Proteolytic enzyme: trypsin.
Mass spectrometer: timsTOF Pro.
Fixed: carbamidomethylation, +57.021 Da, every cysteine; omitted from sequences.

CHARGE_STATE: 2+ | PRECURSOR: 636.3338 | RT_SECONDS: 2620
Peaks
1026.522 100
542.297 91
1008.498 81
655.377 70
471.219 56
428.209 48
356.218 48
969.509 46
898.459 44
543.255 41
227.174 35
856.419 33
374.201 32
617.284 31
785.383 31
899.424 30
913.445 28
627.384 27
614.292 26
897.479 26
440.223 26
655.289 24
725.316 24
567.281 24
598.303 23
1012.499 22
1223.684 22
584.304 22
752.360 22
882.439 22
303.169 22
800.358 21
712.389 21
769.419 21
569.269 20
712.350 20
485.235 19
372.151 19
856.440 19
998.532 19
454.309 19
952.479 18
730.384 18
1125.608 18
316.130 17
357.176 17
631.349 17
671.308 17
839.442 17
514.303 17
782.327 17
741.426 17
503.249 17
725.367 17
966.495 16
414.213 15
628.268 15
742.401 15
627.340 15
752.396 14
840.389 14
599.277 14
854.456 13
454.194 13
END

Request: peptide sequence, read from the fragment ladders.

The neutral mass of the precursor (m/z 636.3338, 2+) is 1270.653 Da.

The y series goes from the C-terminus, and its starting value is water plus a proton (19.018):
y(n) 303.169: +284.151 = a gap consistent with Q + R
y(n) 374.201: +71.032 = A
y(n) 503.249: +129.048 = E
y(n) 617.284: +114.035 = N
y(n) 730.384: +113.100 = L/I
Step from the last y ion to MH+: 541.28 = a gap (residues unknown)

b ladder from the N-terminus, baseline proton = 1.007:
b2 227.174: +226.167 = maybe L/I + L/I
b3 356.218: +129.044 = E
b4 542.297: +186.079 = W
b5 655.377: +113.080 = L/I
b6 769.419: +114.042 = N
b7 898.459: +129.040 = E
b8 969.509: +71.050 = A
b9 1026.522: +57.013 = G
b10 1125.608: +99.086 = V
MH+ - H2O - last b ion: 128.04 = Q

Result: (226.167 Da)EWLNEAGVQ, incomplete where a mass is shown. L stands for leucine or isoleucine, which have the same mass.

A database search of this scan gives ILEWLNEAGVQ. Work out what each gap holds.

IL accounts for the 226.167 gap (calc. 226.168).
Its calculated mass is 1270.656 Da, and the precursor gives 1270.653.

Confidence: confident
Interpreted peaks: b2 (227.174); y3 (303.169); int EW (316.130); b3 (356.218); y4-NH3 (357.176); int NEAG (372.151); y4 (374.201); int WLN (414.213); int LNEA (428.209); y5-H2O (485.235); y5 (503.249); a4 (514.303); b4 (542.297); int EWLN (543.255); y6-H2O (599.277); y6 (617.284); precursor-H2O(2+) (627.340); a5 (627.384); b5 (655.377); y7-H2O (712.350); y7 (730.384); a6 (741.426); b6-NH3 (752.396); b6 (769.419); b7 (898.459); y8-NH3 (899.424); b8-NH3 (952.479); b8 (969.509); a9 (998.532); b9-H2O (1008.498); b9 (1026.522); b10 (1125.608)